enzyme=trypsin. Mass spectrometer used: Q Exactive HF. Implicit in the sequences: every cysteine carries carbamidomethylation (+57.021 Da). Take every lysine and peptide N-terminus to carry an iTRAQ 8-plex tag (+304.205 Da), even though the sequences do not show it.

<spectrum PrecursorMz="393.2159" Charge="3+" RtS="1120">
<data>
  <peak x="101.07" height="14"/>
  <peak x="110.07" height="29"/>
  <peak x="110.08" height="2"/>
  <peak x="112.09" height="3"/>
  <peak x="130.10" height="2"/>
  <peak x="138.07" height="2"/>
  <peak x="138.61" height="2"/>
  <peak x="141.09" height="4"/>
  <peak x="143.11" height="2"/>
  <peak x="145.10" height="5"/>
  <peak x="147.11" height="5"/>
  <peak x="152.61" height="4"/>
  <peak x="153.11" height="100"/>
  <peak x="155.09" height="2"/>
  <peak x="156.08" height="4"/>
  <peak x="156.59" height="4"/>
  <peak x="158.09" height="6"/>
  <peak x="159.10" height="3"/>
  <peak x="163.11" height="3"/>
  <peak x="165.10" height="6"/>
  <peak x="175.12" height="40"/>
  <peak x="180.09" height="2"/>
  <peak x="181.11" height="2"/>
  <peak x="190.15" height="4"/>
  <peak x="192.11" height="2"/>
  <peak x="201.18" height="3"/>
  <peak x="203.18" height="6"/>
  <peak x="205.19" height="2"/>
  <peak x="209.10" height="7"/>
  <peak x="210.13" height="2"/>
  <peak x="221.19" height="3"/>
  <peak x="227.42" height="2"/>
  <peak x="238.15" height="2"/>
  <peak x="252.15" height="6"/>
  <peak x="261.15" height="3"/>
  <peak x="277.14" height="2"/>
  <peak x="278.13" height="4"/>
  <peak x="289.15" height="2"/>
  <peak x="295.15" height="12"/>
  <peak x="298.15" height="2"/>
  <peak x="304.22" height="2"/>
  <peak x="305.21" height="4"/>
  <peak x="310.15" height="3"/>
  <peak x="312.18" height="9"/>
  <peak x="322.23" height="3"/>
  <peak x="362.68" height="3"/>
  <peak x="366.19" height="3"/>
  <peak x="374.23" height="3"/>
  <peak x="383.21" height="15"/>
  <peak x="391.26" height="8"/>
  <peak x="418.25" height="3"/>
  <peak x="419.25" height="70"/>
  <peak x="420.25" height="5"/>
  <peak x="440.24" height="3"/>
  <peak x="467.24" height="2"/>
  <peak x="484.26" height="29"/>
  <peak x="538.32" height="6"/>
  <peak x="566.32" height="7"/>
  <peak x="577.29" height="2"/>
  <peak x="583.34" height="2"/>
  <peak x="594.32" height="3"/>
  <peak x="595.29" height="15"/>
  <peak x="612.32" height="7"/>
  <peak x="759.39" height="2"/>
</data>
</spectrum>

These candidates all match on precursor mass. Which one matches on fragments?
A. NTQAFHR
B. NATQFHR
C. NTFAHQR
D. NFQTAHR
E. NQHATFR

NFQTAHR, candidate D.

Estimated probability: 0.99
Peak identities:
immonium Q 101.07
immonium H 110.07
immonium R-NH3 112.09
y2^2 156.59
y1-NH3 158.09
y1 175.12
internal AH-CO 181.11
y3^2 192.11
internal AH 209.10
y2-NH3 295.15
y5-NH3^2 298.15
internal TAH 310.15
y2 312.18
y3-NH3 366.19
y3 383.21
a1 391.26
b1 419.25
y4-NH3 467.24
y4 484.26
a2 538.32
b2 566.32
y5-H2O 594.32
y5-NH3 595.29
y5 612.32
y6 759.39